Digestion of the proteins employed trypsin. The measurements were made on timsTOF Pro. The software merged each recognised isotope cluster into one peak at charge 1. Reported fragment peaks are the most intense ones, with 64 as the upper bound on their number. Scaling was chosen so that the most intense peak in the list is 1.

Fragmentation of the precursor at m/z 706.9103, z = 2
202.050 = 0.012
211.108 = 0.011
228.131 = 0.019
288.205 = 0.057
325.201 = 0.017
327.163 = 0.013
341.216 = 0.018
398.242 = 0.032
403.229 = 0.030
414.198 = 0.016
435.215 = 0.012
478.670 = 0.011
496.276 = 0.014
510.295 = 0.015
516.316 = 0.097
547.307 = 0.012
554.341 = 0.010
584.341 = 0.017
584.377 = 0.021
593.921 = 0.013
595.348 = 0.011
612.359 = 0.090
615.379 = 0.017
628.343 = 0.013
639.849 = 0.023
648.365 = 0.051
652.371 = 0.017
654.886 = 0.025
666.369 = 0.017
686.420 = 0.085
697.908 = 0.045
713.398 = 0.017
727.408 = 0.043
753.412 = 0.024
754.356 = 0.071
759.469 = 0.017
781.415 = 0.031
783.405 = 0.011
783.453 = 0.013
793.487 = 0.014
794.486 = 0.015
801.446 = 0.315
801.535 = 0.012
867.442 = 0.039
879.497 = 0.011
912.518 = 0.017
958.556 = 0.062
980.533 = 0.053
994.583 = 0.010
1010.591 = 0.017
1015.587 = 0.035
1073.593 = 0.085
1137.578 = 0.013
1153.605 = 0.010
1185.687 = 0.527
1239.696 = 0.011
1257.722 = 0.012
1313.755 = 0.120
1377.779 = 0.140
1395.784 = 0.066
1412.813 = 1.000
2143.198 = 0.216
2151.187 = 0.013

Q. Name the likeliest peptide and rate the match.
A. VQLGK(+86.04)DAVLDLR
Reliability: highly likely, 90%

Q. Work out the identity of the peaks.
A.
b2-NH3 211.108
b2 228.131
y2 288.205
b3 341.216
b4 398.242
y3 403.229
y4 516.316
y10-H2O^2+ 584.341
a5 584.377
b5-NH3 595.348
b5 612.359
y5 615.379
y11-H2O^2+ 648.365
y6 686.420
precursor-H2O^2+ 697.908
b6 727.408
b7-NH3 781.415
y7 801.446
b8-H2O 879.497
b9 1010.591
y8 1015.587
y10 1185.687
y11 1313.755
precursor 1412.813

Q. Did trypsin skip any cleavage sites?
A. No.

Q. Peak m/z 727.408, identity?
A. The ion b6 accounts for m/z 727.408: the first 6 residues (VQLGKD), charge 1+.

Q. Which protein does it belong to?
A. Tapasin (Tapbp, Q9R233), residues 173 to 184.

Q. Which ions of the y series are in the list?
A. y2, y3, y4, y5, y6, y7, y8, y10 and y11.